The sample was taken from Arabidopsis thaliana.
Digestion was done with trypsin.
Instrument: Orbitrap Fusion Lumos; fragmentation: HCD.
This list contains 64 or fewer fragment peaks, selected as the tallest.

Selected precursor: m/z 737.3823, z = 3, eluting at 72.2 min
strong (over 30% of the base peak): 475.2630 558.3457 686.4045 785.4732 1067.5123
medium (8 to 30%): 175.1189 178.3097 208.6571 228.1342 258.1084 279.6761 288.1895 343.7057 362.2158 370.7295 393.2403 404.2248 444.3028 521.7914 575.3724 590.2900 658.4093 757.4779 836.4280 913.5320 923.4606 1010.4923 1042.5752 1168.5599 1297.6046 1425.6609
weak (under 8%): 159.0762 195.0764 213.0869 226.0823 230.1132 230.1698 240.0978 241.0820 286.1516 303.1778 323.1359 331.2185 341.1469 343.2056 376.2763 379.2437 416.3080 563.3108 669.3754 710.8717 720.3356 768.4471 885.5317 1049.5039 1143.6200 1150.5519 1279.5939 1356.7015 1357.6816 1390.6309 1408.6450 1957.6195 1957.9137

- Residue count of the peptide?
  It contains 18 residues.

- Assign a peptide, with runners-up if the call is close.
  (tmt)-TINQVQETGSSVFDATQR (near certain, 99%)

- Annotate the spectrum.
  175.1189 is y1; 303.1778 is y2; 404.2248 is y3; 475.2630 is y4; 590.2900 is y5; 836.4280 is y7; 923.4606 is y8; 1010.4923 is y9; 1067.5123 is y10; 1168.5599 is y11; 1297.6046 is y12; 1425.6609 is y13; 331.2185 is b1; 444.3028 is b2; 558.3457 is b3; 686.4045 is b4; 785.4732 is b5; 913.5320 is b6; 1042.5752 is b7; 1143.6200 is b8; 286.1516 is y2-NH3; 720.3356 is y6-NH3; 1049.5039 is y10-H2O; 1150.5519 is y11-H2O; 1279.5939 is y12-H2O; 1408.6450 is y13-NH3; 669.3754 is b4-NH3; 768.4471 is b5-NH3; 1356.7015 is b11-H2O; 1357.6816 is b11-NH3; 416.3080 is a2; 658.4093 is a4; 757.4779 is a5; 885.5317 is a6; 159.0762 is internal-TG; 228.1342 is internal-IN; 230.1132 is internal-TQ; 240.0978 is internal-QE-H2O; 258.1084 is internal-QE; 230.1698 is tag ion

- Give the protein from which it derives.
  Calcium sensing receptor, chloroplastic (CAS, Q9FN48), residues 76 to 93; it is shared, with other genes numbering 2.